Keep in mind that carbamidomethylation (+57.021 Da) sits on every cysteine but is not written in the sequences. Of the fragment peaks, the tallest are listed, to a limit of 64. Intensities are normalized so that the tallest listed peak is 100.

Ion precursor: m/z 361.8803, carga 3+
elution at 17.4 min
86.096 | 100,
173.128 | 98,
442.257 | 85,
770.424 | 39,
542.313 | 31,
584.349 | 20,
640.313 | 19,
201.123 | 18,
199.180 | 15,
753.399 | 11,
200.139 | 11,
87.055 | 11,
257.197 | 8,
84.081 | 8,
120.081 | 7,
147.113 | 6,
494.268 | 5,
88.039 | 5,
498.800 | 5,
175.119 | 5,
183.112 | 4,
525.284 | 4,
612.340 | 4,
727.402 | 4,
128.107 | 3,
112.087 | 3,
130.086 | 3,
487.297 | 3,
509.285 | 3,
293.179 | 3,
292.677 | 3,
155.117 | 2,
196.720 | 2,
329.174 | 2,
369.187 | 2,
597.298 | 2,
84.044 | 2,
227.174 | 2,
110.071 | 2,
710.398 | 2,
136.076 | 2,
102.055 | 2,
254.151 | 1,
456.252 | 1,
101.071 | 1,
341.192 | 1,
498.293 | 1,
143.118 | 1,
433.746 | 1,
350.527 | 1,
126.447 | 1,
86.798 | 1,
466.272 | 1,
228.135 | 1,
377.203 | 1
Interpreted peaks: 86.096 is Imm-L/I, 87.055 is Imm-N, 88.039 is Imm-D, 112.087 is Imm-R-NH3, 173.128 is a2, 175.119 is y1, 183.112 is b2-H2O, 199.180 is LI-CO internal, 201.123 is b2, 227.174 is LI internal, 329.174 is y5++, 369.187 is y3-NH3, 377.203 is y6-NH3++, 433.746 is y7-NH3++, 442.257 is y7++, 498.800 is y8++, 525.284 is y4-NH3, 542.313 is b5, 640.313 is y5-NH3, 753.399 is y6-NH3, 770.424 is y6
Assignment: SLIIDRNPR
Assignment confidence: high
Alternatives: none
Molecular formula: C46H82N16O14
Error: -0.5 ppm
Intensity explained: 80%
Cleavages seen: 6 of 8
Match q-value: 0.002
From protein: FAD/NAD(P)-binding domain-containing protein (SMACR_05687, A0A8S8ZW16)
Residues: 245-253
Species: Sordaria macrospora
Cleavage: one end was not made by the enzyme
Residues the ladder does not order: R6-P8

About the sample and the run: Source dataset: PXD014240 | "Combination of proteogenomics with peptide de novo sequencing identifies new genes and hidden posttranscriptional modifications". The sample was sourced from Sordaria macrospora. Sample details: strain: R19027 (wild type); genotype: wild type; genome: PRJNA391581; material: mycelium; time: 7 days; medium: BMM liquid medium; method: trypsin digestion, pH 8. enzyme=trypsin.